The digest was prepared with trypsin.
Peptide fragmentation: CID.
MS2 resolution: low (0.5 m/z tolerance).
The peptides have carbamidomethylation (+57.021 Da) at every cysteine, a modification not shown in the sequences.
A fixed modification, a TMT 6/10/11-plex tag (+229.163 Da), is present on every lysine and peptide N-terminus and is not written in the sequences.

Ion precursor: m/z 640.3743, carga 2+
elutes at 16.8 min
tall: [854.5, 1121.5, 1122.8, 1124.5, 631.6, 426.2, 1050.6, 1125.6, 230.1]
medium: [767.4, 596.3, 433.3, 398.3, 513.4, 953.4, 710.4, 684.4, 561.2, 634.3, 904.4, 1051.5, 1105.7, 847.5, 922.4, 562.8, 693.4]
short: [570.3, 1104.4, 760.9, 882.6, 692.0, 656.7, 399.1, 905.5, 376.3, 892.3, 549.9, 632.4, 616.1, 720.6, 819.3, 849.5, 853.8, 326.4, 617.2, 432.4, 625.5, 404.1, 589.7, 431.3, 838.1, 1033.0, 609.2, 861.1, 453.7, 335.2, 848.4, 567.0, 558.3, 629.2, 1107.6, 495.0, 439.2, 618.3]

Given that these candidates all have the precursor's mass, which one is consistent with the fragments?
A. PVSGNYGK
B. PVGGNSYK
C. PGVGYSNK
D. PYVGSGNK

A, peptide PVSGNYGK.

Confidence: confident, 99%
Assigned peaks: 376.3 y1+; 433.3 y2+; 596.3 y3+; 710.4 y4+; 767.4 y5+; 854.5 y6+; 953.4 y7+; 426.2 b2+; 513.4 b3+; 570.3 b4+; 684.4 b5+; 847.5 b6+; 904.4 b7+; 693.4 y4-NH3+; 398.3 a2+; 631.6 prec-H2O++; 848.4 b6+ isotope; 905.5 b7+ isotope